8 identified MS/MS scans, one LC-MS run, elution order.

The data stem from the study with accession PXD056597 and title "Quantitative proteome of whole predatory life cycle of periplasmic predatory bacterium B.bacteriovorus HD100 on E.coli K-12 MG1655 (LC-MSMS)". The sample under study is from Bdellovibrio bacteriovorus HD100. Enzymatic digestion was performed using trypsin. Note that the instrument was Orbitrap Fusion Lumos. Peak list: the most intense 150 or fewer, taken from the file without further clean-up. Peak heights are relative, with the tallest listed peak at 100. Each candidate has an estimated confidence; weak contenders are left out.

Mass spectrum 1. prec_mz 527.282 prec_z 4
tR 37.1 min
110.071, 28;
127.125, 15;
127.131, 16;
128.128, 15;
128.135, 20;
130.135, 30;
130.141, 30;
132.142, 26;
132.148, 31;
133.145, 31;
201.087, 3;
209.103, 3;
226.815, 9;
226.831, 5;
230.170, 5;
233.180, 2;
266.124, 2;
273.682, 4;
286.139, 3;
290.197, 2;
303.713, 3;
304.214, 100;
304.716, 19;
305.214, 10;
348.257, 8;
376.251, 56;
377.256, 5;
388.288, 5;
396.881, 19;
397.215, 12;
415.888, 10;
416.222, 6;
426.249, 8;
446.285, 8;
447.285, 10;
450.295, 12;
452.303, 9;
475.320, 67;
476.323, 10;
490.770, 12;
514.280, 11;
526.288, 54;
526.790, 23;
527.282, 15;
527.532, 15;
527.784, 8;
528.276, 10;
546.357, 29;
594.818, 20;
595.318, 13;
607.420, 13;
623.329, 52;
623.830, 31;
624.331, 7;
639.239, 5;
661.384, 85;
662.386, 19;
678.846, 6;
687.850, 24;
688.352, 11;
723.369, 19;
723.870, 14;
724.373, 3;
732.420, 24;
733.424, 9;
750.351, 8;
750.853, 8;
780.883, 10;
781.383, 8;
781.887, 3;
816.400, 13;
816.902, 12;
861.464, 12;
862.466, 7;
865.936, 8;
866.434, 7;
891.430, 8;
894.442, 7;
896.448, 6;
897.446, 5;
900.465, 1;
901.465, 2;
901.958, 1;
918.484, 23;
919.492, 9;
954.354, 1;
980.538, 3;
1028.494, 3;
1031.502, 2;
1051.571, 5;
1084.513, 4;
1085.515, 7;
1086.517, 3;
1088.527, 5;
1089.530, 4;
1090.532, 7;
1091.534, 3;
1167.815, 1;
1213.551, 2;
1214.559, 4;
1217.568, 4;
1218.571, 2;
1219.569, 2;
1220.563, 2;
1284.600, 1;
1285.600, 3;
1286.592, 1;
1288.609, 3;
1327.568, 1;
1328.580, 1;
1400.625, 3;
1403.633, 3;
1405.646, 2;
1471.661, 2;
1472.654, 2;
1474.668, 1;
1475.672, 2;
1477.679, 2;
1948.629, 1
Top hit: [TMTpro]-AVADAEGHAEEDK[TMTpro]R
How sure: near certain
Formula: C76[13C]14H146N22[15N]4O31
Protein's organism: Bdellovibrio bacteriovorus
Observed mass: 2105.099 Da
Assignments:
- immonium H, 110.071
- reporter ion, 127.125
- reporter ion, 127.131
- reporter ion, 128.128
- reporter ion, 128.135
- reporter ion, 130.135
- reporter ion, 130.141
- reporter ion, 132.142
- reporter ion, 132.148
- reporter ion, 133.145
- int AE, 201.087
- int HA, 209.103
- int GHA, 266.124
- int VAD, 286.139
- y2++, 304.214
- y2++ isotope, 304.716
- tag ion, 305.214
- a1+, 348.257
- b1+, 376.251
- b1+ isotope, 377.256
- y7+++, 396.881
- y7+++ isotope, 397.215
- y8+++, 415.888
- y8+++ isotope, 416.222
- y4++, 426.249
- b2+, 475.320
- b2+ isotope, 476.323
- y5++, 490.770
- prec++++, 527.282
- prec++++ isotope, 527.532
- prec++++ 2nd isotope, 527.784
- b3+, 546.357
- y7++, 594.818
- y7++ isotope, 595.318
- y2+, 607.420
- y8++, 623.329
- y8++ isotope, 623.830
- y8++ 2nd isotope, 624.331
- b4+, 661.384
- b4+ isotope, 662.386
- y9-H2O++, 678.846
- y9++, 687.850
- y9++ isotope, 688.352
- y10++, 723.369
- y10++ isotope, 723.870
- y10++ 2nd isotope, 724.373
- b5+, 732.420
- b5+ isotope, 733.424
- b12++, 750.351
- b12++ isotope, 750.853
- y11++, 780.883
- y11++ isotope, 781.383
- y11++ 2nd isotope, 781.887
- y12++, 816.400
- y12++ isotope, 816.902
- b6+, 861.464
- b6+ isotope, 862.466
- y13++, 865.936
- y13++ isotope, 866.434
- b7+, 918.484
- b7+ isotope, 919.492
- y5+, 980.538
- y6+, 1051.571

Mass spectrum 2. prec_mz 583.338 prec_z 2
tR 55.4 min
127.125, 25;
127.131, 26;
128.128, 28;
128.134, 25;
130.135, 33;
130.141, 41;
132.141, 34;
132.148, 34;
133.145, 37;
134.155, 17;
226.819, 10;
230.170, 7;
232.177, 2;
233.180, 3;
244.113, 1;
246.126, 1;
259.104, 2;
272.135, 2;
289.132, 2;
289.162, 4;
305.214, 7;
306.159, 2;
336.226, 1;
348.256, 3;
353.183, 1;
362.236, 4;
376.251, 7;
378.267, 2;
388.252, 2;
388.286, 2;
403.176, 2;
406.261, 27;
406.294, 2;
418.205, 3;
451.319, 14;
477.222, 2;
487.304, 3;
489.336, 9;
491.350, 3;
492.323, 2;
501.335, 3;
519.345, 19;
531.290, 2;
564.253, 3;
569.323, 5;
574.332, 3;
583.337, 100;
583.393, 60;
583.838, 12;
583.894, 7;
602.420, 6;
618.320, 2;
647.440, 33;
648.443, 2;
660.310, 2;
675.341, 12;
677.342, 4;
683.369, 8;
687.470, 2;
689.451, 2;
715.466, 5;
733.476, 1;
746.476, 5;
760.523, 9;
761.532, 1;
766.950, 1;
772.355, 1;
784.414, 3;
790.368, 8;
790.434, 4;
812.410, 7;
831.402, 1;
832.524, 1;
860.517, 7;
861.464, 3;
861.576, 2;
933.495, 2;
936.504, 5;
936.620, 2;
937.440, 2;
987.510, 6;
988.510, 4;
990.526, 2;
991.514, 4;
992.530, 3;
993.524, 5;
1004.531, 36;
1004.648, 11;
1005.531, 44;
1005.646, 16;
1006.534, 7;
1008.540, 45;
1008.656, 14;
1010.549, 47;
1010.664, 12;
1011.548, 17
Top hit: [TMTpro]-ALLSGNMR
How sure: very likely
Formula: C43[13C]7H89N13[15N]2O14S
Protein's organism: Bdellovibrio bacteriovorus
Observed mass: 1164.661 Da
Assignments:
- reporter ion, 127.125
- reporter ion, 127.131
- reporter ion, 128.128
- reporter ion, 128.134
- reporter ion, 130.135
- reporter ion, 130.141
- reporter ion, 132.141
- reporter ion, 132.148
- reporter ion, 133.145
- reporter ion, 134.155
- y2-NH3+, 289.132
- tag ion, 305.214
- y2+, 306.159
- a1+, 348.256
- b1+, 376.251
- y3-NH3+, 403.176
- y4+, 477.222
- b2+, 489.336
- y5+, 564.253
- prec-H2O++, 574.332
- prec++, 583.337
- prec++ isotope, 583.838
- b3+, 602.420
- y6-NH3+, 660.310
- y6+, 677.342
- b4+, 689.451
- b5+, 746.476
- y7+, 790.434
- a6+, 832.524
- b6+, 860.517
Looks chimeric with: [TMTpro]-TYNEFDGSLENR/3 at m/z 583.62, with y2+ 289.162, y3+ 418.205, y4+ 531.290, b2+ 569.323, y5+ 618.320, y6+ 675.341, b3+ 683.369, y7+ 790.368, b4+ 812.410, y8+ 937.440

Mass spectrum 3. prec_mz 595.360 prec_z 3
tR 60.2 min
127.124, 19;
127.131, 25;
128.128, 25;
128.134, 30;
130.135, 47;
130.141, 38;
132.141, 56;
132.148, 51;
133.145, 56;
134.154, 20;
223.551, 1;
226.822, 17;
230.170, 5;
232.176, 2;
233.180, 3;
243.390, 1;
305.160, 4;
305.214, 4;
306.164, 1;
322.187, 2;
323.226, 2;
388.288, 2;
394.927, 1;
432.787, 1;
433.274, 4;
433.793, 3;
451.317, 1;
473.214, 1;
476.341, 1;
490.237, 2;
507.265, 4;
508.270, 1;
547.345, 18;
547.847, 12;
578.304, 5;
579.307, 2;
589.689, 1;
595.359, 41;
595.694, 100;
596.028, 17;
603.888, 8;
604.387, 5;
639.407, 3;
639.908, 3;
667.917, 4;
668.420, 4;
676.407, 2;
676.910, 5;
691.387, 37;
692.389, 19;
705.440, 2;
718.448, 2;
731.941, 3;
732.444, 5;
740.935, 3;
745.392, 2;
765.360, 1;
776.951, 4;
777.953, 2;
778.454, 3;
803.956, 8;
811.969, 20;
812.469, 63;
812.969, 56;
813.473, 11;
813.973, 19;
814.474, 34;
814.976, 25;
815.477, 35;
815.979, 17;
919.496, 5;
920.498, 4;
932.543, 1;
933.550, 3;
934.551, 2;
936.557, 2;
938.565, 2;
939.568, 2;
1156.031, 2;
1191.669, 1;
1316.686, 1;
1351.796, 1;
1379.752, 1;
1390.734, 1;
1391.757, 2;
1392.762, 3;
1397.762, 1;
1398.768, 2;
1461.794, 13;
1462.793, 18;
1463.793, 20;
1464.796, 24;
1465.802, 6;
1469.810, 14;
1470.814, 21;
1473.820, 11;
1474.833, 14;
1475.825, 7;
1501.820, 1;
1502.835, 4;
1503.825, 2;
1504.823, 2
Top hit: [TMTpro]-QK[TMTpro]IDLAGQFR
How sure: near certain
Formula: C68[13C]14H136N18[15N]4O21
Protein's organism: Bdellovibrio bacteriovorus
Observed mass: 1783.058 Da
Assignments:
- reporter ion, 127.124
- reporter ion, 127.131
- reporter ion, 128.128
- reporter ion, 128.134
- reporter ion, 130.135
- reporter ion, 130.141
- reporter ion, 132.141
- reporter ion, 132.148
- reporter ion, 133.145
- reporter ion, 134.154
- y2-NH3+, 305.160
- tag ion, 305.214
- y2-NH3+ isotope, 306.164
- y2+, 322.187
- b1+, 433.274
- y4-NH3+, 490.237
- y4+, 507.265
- y4+ isotope, 508.270
- b4++, 547.345
- b4++ isotope, 547.847
- y5+, 578.304
- y5+ isotope, 579.307
- prec-NH3+++, 589.689
- prec+++, 595.359
- b5++, 603.888
- b5++ isotope, 604.387
- b6++, 639.407
- b6++ isotope, 639.908
- b7++, 667.917
- b7++ isotope, 668.420
- y9++, 676.407
- y6+, 691.387
- y6+ isotope, 692.389
- b8++, 731.941
- b8++ isotope, 732.444
- y8+, 919.496
- y8+ isotope, 920.498
- y9+, 1351.796

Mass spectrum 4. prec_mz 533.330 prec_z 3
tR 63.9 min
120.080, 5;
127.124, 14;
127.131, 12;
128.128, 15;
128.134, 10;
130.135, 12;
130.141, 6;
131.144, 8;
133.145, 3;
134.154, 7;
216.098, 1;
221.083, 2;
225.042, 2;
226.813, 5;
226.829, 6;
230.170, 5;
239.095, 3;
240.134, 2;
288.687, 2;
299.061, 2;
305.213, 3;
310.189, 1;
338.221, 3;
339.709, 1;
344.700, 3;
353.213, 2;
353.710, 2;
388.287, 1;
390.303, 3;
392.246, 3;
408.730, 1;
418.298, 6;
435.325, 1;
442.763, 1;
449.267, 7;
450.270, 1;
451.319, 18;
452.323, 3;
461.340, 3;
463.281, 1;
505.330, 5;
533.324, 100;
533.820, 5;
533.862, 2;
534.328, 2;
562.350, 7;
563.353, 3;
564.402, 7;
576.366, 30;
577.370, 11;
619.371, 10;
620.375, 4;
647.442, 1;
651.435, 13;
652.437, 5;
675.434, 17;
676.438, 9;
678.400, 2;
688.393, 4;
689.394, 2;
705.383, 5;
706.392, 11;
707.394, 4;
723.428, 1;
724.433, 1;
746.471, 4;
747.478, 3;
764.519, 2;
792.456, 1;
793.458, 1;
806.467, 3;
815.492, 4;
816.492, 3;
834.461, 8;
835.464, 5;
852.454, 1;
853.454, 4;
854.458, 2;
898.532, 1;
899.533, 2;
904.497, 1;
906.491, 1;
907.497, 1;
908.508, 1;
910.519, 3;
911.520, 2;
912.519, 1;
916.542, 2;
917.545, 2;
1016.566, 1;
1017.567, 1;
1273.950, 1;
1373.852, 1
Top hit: [TMTpro]-SGLGSQISLK[TMTpro]
How sure: near certain
Formula: C58[13C]14H126N14[15N]4O21
Protein's organism: Bdellovibrio bacteriovorus
Observed mass: 1596.968 Da
Assignments:
- reporter ion, 127.124
- reporter ion, 127.131
- reporter ion, 128.128
- reporter ion, 128.134
- reporter ion, 130.135
- reporter ion, 130.141
- reporter ion, 131.144
- reporter ion, 133.145
- reporter ion, 134.154
- tag ion, 305.213
- b1+, 392.246
- b2+, 449.267
- b2+ isotope, 450.270
- y1+, 451.319
- y1+ isotope, 452.323
- b3+, 562.350
- b3+ isotope, 563.353
- y2+, 564.402
- b4+, 619.371
- b4+ isotope, 620.375
- y3+, 651.435
- y3+ isotope, 652.437
- b5-H2O+, 688.393
- b5-H2O+ isotope, 689.394
- y4+, 764.519
- a6+, 806.467
- b6+, 834.461
- b6+ isotope, 835.464
- b8-H2O+, 1016.566
- b8-H2O+ isotope, 1017.567

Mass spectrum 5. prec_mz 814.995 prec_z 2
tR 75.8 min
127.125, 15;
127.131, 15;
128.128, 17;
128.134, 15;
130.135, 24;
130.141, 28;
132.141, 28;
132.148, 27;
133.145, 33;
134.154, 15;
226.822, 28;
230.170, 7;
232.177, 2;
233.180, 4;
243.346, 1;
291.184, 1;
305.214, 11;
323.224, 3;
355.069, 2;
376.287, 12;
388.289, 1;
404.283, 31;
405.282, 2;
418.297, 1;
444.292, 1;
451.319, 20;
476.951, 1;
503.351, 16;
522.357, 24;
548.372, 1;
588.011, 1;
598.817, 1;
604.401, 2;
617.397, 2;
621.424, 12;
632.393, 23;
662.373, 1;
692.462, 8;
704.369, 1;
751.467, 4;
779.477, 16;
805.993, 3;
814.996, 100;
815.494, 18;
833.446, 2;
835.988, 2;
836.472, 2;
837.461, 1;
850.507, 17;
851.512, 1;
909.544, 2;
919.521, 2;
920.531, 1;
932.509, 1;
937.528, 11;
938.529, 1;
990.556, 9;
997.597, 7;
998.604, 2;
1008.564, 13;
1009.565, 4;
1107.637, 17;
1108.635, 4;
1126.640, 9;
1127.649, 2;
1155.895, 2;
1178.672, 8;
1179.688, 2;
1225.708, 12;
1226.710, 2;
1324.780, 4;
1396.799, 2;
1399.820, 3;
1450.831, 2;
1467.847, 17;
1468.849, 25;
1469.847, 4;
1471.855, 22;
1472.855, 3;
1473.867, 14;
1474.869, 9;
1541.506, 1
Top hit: [TMTpro]-VVEFASAVAK[TMTpro]
How sure: near certain
Formula: C63[13C]14H127N13[15N]4O20
Protein's organism: Bdellovibrio bacteriovorus
Observed mass: 1627.975 Da
Assignments:
- reporter ion, 127.125
- reporter ion, 127.131
- reporter ion, 128.128
- reporter ion, 128.134
- reporter ion, 130.135
- reporter ion, 130.141
- reporter ion, 132.141
- reporter ion, 132.148
- reporter ion, 133.145
- reporter ion, 134.154
- tag ion, 305.214
- a1+, 376.287
- b1+, 404.283
- b1+ isotope, 405.282
- y1+, 451.319
- b2+, 503.351
- y2+, 522.357
- a3+, 604.401
- y3+, 621.424
- b3+, 632.393
- y4+, 692.462
- prec-H2O++, 805.993
- prec++, 814.996
- prec++ isotope, 815.494
- b6-H2O+, 919.521
- b6-H2O+ isotope, 920.531
- b6+, 937.528
- b6+ isotope, 938.529
- b7-H2O+, 990.556
- y7+, 997.597
- y7+ isotope, 998.604
- b7+, 1008.564
- b7+ isotope, 1009.565
- b8+, 1107.637
- b8+ isotope, 1108.635
- y8+, 1126.640
- y8+ isotope, 1127.649
- b9+, 1178.672
- y9+, 1225.708
- y9+ isotope, 1226.710

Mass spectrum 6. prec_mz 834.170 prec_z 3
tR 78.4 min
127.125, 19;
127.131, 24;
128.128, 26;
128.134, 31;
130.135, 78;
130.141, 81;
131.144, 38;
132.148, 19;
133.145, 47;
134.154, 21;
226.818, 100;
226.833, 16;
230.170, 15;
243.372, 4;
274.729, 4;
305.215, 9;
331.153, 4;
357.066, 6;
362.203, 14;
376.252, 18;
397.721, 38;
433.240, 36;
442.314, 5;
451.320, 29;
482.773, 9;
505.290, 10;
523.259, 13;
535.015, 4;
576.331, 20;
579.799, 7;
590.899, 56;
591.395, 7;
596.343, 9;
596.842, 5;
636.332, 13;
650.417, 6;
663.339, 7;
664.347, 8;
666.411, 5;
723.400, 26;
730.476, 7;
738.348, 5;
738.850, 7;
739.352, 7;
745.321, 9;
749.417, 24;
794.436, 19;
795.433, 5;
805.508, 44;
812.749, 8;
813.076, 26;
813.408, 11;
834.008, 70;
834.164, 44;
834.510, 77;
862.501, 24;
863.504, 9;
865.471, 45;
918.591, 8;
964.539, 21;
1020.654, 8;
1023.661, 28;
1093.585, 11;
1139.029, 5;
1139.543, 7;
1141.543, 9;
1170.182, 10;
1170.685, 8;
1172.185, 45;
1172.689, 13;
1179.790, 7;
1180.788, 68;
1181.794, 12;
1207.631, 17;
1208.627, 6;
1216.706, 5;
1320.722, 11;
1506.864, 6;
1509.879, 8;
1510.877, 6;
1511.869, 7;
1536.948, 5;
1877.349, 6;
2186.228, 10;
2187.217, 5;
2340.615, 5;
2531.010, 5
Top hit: [TMTpro]-AEAFAAVENIPSIK[TMTpro]K[TMTpro]
How sure: near certain
Formula: C96[13C]21H193N21[15N]6O31
Protein's organism: Bdellovibrio bacteriovorus
Observed mass: 2499.488 Da
Assignments:
- reporter ion, 127.125
- reporter ion, 127.131
- reporter ion, 128.128
- reporter ion, 128.134
- reporter ion, 130.135
- reporter ion, 130.141
- reporter ion, 131.144
- reporter ion, 132.148
- reporter ion, 133.145
- reporter ion, 134.154
- tag ion, 305.215
- b1+, 376.252
- y2++, 442.314
- y1+, 451.320
- b2+, 505.290
- b3+, 576.331
- y5++, 590.899
- y5++ isotope, 591.395
- b4+, 723.400
- int PSIK[TMTpro], 730.476
- b5+, 794.436
- b5+ isotope, 795.433
- prec+++, 834.164
- b6+, 865.471
- b7+, 964.539
- b8+, 1093.585
- y5+, 1180.788
- y5+ isotope, 1181.794
- b9+, 1207.631
- b9+ isotope, 1208.627
- b10+, 1320.722
- y8+, 1536.948
Looks chimeric with: [TMTpro]-AMEILPGSLK[TMTpro]/2 at m/z 834.01, with b3+ 636.332, b4+ 749.417, y5+ 805.508, b5+ 862.501, y6+ 918.591

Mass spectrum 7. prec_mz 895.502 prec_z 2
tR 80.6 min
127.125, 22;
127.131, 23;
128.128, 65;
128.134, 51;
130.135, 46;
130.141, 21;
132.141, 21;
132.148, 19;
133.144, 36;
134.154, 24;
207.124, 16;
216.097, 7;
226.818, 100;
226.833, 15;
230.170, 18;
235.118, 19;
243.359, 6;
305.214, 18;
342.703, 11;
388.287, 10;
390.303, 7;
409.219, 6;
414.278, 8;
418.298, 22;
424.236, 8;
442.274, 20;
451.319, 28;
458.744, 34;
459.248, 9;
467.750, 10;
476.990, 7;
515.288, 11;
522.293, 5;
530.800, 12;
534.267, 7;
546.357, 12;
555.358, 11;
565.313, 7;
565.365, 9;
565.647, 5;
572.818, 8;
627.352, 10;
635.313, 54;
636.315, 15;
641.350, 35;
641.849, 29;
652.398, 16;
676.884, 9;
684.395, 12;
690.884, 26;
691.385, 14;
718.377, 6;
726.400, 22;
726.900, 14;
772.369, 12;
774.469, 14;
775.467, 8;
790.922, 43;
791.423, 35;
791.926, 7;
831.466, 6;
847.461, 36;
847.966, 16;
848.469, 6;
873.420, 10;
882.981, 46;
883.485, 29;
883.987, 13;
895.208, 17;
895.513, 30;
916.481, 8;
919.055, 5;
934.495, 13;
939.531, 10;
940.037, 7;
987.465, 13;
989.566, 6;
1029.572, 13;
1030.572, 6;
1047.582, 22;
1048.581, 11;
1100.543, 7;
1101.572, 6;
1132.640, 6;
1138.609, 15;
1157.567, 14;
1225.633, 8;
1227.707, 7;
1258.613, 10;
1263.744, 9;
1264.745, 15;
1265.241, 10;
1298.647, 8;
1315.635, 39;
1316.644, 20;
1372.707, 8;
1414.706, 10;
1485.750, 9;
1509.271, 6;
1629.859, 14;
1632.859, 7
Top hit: [TMTpro]-IFSPFEQADK[TMTpro]
How sure: very likely
Formula: C71[13C]14H130N14[15N]4O23
Protein's organism: Bdellovibrio bacteriovorus
Observed mass: 1788.989 Da
Assignments:
- reporter ion, 127.125
- reporter ion, 127.131
- reporter ion, 128.128
- reporter ion, 128.134
- reporter ion, 130.135
- reporter ion, 130.141
- reporter ion, 132.141
- reporter ion, 132.148
- reporter ion, 133.144
- reporter ion, 134.154
- tag ion, 305.214
- a1+, 390.303
- b1+, 418.298
- y1+, 451.319
- b2+, 565.365
- b3+, 652.398
- y7+, 1138.609
- y8+, 1225.633
- y9+, 1372.707
Looks chimeric with: [TMTpro]-HIEYSLPHVAELALGGTAVGTGLNTHPEYAR/4 at m/z 895.22, with y3+ 409.219, b2+ 555.358, y5+ 635.313, b3+ 684.395, y6+ 772.369, b4+ 847.461, y7+ 873.420, b5+ 934.495, y8+ 987.465, b6+ 1047.582, y9+ 1100.543, y10+ 1157.567, y11+ 1258.613, y12+ 1315.635, y13+ 1414.706, y14+ 1485.750

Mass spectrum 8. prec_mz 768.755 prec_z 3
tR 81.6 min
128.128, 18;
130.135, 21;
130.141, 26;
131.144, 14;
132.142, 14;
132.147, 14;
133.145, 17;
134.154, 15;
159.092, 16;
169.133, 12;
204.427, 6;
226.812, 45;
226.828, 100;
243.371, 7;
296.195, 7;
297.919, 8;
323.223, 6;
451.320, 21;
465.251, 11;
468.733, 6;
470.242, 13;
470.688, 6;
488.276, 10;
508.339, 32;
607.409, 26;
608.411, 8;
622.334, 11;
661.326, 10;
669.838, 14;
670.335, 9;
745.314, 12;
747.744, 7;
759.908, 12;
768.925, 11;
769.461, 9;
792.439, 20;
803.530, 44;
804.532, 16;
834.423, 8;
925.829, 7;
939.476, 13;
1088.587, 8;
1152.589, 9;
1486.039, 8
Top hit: [TMTpro]-SETLGM[Oxidation]VNWYPVVGK[TMTpro]
How sure: near certain
Formula: C93[13C]14H168N20[15N]4O29S
Protein's organism: Bdellovibrio bacteriovorus
Observed mass: 2303.243 Da
Assignments:
- reporter ion, 128.128
- reporter ion, 130.135
- reporter ion, 130.141
- reporter ion, 131.144
- reporter ion, 132.142
- reporter ion, 132.147
- reporter ion, 133.145
- reporter ion, 134.154
- immonium W, 159.092
- int PVV, 296.195
- y1+, 451.320
- y2+, 508.339
- y3+, 607.409
- y3+ isotope, 608.411
- b3+, 622.334
- b5+, 792.439
- y5+, 803.530
- y5+ isotope, 804.532
- b6+, 939.476
- b8-CH4SO+, 1088.587
- b8+, 1152.589